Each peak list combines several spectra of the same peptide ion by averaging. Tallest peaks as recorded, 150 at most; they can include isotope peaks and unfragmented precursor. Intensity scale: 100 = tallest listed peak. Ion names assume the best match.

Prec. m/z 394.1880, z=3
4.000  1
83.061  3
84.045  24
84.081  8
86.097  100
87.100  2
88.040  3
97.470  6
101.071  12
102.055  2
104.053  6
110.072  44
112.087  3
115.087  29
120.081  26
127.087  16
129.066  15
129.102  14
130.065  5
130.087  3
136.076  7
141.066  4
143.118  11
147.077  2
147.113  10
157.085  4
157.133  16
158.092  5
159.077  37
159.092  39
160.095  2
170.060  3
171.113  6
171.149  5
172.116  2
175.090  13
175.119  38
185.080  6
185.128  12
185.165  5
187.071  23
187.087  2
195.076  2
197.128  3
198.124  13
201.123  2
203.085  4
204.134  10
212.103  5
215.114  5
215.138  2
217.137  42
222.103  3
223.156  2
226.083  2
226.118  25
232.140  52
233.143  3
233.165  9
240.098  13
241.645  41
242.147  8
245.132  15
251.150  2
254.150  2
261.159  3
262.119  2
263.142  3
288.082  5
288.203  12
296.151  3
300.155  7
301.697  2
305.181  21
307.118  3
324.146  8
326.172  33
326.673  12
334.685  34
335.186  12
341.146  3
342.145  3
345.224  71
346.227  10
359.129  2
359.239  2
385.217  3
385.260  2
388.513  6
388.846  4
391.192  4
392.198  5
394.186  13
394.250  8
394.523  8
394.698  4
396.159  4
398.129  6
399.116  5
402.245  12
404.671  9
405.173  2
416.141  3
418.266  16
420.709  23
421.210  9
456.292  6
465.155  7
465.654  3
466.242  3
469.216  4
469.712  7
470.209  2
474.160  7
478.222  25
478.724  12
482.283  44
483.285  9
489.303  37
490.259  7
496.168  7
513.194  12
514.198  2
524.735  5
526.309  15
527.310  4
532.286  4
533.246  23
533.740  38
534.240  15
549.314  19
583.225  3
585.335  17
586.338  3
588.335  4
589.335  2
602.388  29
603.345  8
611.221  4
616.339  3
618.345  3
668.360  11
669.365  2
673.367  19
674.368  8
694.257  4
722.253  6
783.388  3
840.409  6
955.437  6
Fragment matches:
175.119,y1
232.140,y2
345.224,y3
482.283,y4
241.645,y4 2+
668.360,y5
334.685,y5 2+
783.388,y6
392.198,y6 2+
840.409,y7
420.709,y7 2+
955.437,y8
478.222,y8 2+
226.118,b2
341.146,b3
513.194,b5
158.092,y1-NH3
215.114,y2-NH3
326.172,y5-NH3 2+
469.216,y8-H2O 2+
469.712,y8-NH3 2+
533.246,y9-H2O 2+
533.740,y9-NH3 2+
496.168,b5-NH3
198.124,a2
388.513,prec-NH3 3+
394.186,prec 3+
143.118,internal-IG-CO
171.113,internal-IG
223.156,internal-HI-CO
251.150,internal-HI
288.082,internal-N(+0.98)GD
296.151,internal-WH-CO
324.146,internal-WH
359.129,internal-GDW
416.141,internal-QN(+0.98)GD
474.160,internal-N(+0.98)GDW
84.045,imm Q-NH3
86.097,imm L/I
88.040,imm D
101.071,imm Q
110.072,imm H
112.087,imm R-NH3
159.092,imm W
87.100,imm L/I 13C
160.095,imm W 13C
233.143,y2 13C
242.147,y4 2+ 13C
326.673,y5-NH3 2+ 13C
335.186,y5 2+ 13C
346.227,y3 13C
388.846,prec-NH3 3+ 13C
394.523,prec 3+ 13C
421.210,y7 2+ 13C
470.209,y8-NH3 2+ 13C
478.724,y8 2+ 13C
483.285,y4 13C
514.198,b5 13C
534.240,y9-NH3 2+ 13C
669.365,y5 13C
Possible identities:
  PQN(+0.98)GDWHIGR (prob. 0.99)
Formula: C51H73N17O16; Share of listed intensity explained: 55%; From protein: Probable hypoxanthine oxidase XdhD (xdhD, Q46814); Location: 639-648; Species: Escherichia coli

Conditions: Origin (species): Escherichia coli. Fragmentation technique: HCD.